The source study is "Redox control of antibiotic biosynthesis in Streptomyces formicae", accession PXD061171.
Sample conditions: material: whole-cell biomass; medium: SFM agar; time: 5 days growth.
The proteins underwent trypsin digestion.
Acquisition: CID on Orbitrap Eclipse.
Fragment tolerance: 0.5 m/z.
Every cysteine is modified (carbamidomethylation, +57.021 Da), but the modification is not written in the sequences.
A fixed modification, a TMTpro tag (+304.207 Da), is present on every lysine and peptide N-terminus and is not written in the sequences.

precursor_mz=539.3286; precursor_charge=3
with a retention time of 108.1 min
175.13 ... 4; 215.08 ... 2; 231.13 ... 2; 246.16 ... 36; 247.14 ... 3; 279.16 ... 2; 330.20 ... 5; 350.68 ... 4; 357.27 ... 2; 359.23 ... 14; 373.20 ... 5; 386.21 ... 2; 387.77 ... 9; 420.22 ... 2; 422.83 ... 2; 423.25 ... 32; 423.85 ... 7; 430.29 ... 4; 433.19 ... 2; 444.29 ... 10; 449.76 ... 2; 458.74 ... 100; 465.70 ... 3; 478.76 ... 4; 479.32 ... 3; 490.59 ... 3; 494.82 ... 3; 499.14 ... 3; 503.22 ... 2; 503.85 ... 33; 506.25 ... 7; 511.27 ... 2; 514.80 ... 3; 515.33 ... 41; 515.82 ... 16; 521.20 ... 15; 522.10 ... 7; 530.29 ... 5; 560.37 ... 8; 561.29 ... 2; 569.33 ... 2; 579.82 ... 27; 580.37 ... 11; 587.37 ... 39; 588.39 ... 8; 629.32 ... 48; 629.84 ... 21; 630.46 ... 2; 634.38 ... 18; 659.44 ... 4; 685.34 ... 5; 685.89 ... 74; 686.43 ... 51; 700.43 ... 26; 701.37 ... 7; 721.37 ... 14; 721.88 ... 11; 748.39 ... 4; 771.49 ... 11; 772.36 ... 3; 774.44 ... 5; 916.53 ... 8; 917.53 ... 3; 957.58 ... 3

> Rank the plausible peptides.
AALVDAAIEVLAR
Conf.: confident

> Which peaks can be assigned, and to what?
175.13 -> y1, 246.16 -> y2, 350.68 -> y6(2+), 359.23 -> y3, 387.77 -> b5(2+), 423.25 -> b6(2+), 449.76 -> b7-H2O(2+), 458.74 -> b7(2+), 479.32 -> y9(2+), 515.33 -> b8(2+), 560.37 -> b3, 561.29 -> b3 M+1, 579.82 -> b9(2+), 587.37 -> y5, 588.39 -> y5 M+1, 629.32 -> b10(2+), 659.44 -> b4, 685.89 -> b11(2+), 700.43 -> y6, 701.37 -> y6 M+1, 721.37 -> b12(2+), 771.49 -> y7, 772.36 -> y7 M+1, 774.44 -> b5, 916.53 -> b7, 917.53 -> b7 M+1, 957.58 -> y9

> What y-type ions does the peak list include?
y1, y2, y3, y5, y6, y7 and y9.

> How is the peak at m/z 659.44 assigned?
The signal at m/z 659.44 is annotated b4: the first 4 residues (AALV), charge 1+.

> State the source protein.
Transcriptional regulator, TetR family (KY5_1568c, A0A291Q509), residues 10 to 22.

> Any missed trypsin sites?
None were missed.